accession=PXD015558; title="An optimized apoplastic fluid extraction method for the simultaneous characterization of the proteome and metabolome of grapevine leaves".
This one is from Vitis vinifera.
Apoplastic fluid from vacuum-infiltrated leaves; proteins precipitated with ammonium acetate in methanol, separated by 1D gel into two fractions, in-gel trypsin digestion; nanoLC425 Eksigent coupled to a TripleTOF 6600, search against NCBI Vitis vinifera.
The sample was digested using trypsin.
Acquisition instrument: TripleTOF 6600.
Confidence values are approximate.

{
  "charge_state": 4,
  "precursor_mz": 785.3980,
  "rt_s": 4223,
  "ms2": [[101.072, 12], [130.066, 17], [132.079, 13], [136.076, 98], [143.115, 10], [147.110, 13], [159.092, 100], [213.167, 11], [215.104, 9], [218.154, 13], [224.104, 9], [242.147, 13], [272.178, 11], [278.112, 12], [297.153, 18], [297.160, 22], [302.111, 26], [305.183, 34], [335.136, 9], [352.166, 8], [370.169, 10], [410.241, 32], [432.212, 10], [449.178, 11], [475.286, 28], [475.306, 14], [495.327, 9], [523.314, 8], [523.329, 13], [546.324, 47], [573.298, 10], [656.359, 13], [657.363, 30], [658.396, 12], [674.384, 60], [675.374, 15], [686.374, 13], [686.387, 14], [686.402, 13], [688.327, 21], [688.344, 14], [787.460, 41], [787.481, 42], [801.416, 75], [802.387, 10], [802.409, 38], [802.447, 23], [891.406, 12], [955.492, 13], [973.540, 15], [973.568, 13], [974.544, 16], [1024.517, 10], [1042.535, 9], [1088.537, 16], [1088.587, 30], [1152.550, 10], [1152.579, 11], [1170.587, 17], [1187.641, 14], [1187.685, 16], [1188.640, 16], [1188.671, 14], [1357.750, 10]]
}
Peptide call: LPAQLYDPGSQYNGNYGIVDWIQAGLSAK (prob. 99%)
Modified residues: none
Calculated mass: 3137.5458 Da
Matched intensity: 74%
Backbone bonds with an ion: 18 of 28
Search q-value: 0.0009
Ions assigned: 101.072 = imm. Q, 136.076 = imm. Y, 147.110 = y1, 159.092 = imm. W, 215.104 = int VD, 218.154 = y2, 242.147 = int QL, 278.112 = int YN, 297.160 = int PAQ, 302.111 = int DW, 305.183 = y3, 335.136 = int YNG, 370.169 = int PGSQ, 410.241 = b4, 449.178 = int YNGN, 475.286 = y5, 495.327 = a5, 523.329 = b5, 546.324 = y6, 573.298 = int PAQLY, 656.359 = y7-18, 657.363 = y7-17, 658.396 = a6, 674.384 = y7, 686.387 = b6, 688.327 = int PAQLYD, 787.460 = y8, 801.416 = b7, 802.409 = b7+i, 955.492 = b9, 973.540 = y9, 974.544 = y9+i, 1024.517 = b10-18, 1042.535 = b10, 1088.587 = y10, 1152.579 = b11-18, 1170.587 = b11, 1187.641 = y11, 1188.640 = y11+i, 1357.750 = y13